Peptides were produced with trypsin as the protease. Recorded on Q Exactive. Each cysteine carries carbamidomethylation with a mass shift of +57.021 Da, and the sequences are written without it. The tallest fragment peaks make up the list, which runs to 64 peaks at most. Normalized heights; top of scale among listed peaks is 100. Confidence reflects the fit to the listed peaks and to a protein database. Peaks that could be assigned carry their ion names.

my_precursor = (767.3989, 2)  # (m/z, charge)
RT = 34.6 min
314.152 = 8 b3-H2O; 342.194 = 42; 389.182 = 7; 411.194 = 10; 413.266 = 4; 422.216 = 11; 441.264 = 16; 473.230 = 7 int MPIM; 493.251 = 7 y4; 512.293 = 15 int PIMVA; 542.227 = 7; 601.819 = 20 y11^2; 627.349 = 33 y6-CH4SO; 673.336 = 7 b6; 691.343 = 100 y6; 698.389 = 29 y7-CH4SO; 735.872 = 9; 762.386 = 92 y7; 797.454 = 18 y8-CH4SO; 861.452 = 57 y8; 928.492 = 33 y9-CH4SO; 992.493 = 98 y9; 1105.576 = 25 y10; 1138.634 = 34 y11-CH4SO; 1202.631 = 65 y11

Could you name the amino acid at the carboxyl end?
K = lysine.

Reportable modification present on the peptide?
Yes, it bears oxidation on M12.

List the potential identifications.
ISMPIMVAPTAM[+15.9949]QK (confidence 0.99)

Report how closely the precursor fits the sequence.
With a calculated m/z of 767.3955, the error comes to +4.4 ppm.